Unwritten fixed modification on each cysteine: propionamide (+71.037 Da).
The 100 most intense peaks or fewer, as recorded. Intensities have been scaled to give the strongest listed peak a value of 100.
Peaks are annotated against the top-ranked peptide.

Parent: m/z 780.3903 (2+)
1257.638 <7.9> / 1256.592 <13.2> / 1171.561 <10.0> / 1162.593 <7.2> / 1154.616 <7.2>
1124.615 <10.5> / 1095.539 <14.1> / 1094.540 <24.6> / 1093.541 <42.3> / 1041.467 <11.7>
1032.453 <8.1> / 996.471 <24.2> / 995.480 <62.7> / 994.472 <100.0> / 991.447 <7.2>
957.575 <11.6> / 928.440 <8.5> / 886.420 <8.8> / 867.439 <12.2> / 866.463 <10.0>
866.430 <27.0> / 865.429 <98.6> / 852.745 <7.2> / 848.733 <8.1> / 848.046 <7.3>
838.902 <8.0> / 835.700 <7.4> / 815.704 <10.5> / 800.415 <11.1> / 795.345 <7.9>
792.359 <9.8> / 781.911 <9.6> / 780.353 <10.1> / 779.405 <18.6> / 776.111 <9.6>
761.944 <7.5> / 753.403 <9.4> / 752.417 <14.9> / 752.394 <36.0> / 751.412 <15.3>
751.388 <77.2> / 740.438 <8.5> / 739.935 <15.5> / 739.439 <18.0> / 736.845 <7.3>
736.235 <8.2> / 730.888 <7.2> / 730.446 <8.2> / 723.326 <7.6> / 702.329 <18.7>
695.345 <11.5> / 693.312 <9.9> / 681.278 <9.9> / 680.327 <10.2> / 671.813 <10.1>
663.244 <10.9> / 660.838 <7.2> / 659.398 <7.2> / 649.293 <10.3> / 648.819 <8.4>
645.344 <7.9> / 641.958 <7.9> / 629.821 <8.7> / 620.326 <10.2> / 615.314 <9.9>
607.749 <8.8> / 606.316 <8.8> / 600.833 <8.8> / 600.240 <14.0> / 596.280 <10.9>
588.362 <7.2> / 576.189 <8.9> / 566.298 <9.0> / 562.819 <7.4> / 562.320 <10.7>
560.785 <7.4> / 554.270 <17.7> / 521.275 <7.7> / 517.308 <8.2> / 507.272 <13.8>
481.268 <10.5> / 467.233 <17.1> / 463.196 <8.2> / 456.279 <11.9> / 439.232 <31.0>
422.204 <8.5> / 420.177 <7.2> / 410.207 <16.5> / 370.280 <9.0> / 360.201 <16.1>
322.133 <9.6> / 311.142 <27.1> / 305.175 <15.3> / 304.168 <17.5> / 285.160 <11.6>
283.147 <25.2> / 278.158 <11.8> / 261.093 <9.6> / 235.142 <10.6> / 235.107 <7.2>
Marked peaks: 304.168 b(3), 360.201 y(3), 410.207 int(VFY), 439.232 a(4), 467.233 b(4), 507.272 y(4), 566.298 b(5), 695.345 b(6), 702.329 y(11)++, 751.388 y(6), 752.394 y(6) M+1, 753.403 y(6) M+2, 792.359 b(7)-NH3, 865.429 y(7), 866.430 y(7) M+1, 867.439 y(7) M+2, 994.472 y(8), 995.480 y(8) M+1, 1093.541 y(9), 1094.540 y(9) M+1, 1095.539 y(9) M+2, 1256.592 y(10)
ID: GVFYVENPFFGQR (confident)
Precursor error: +5.9 ppm | Cleavages seen: 8 of 12 | Protein's organism: Homo sapiens | Residues whose order the peaks leave open: G1-V2, P8-F9, G11-R13

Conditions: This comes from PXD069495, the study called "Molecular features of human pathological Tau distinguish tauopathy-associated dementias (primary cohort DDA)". Material from Homo sapiens was analysed. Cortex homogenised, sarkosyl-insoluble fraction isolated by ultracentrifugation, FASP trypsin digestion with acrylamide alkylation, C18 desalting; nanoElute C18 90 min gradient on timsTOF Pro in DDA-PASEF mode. Sample conditions: material: cerebral cortex; clinical group: chronic traumatic encephalopathy; extract: sarkosyl-insoluble fraction. For digestion, trypsin was used. Measurements were performed with timsTOF Pro as the instrument.